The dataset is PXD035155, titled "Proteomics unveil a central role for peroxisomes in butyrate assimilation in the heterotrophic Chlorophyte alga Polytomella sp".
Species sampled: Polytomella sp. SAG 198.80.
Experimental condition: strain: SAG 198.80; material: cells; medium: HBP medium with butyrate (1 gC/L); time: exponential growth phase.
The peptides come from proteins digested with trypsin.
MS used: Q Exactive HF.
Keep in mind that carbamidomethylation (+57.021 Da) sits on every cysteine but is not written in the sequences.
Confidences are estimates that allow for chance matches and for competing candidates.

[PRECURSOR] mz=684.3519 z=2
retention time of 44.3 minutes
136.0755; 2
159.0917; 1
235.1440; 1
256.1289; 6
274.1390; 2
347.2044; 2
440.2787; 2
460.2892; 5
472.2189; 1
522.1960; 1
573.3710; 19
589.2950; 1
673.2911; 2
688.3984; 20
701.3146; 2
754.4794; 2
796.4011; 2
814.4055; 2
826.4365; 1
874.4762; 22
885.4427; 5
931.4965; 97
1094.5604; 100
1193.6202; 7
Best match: SSVYGWDILATR
Confidence: 99%
Other contenders: none
Precursor error: +0.8 ppm
Cleavages seen: 8 of 11
Protein match: Eukaryotic translation initiation factor 3 subunit 7 (PPAR00522_LOCUS16816, A0A7S0YMD9)
Location: 244-255
Residues whose order the peaks leave open: A10-R12
Identified fragments:
136.0755; 2 "Imm-Y"
159.0917; 1 "Imm-W"
235.1440; 1 "?"
256.1289; 6 "b3-H2O+"
274.1390; 2 "b3+"
347.2044; 2 "y3+"
440.2787; 2 "?"
460.2892; 5 "y4+"
472.2189; 1 "internal GWDI"
522.1960; 1 "internal YGWD"
573.3710; 19 "y5+"
589.2950; 1 "?"
673.2911; 2 "?"
688.3984; 20 "y6+"
701.3146; 2 "?"
754.4794; 2 "?"
796.4011; 2 "?"
814.4055; 2 "?"
826.4365; 1 "?"
874.4762; 22 "y7+"
885.4427; 5 "?"
931.4965; 97 "y8+"
1094.5604; 100 "y9+"
1193.6202; 7 "y10+"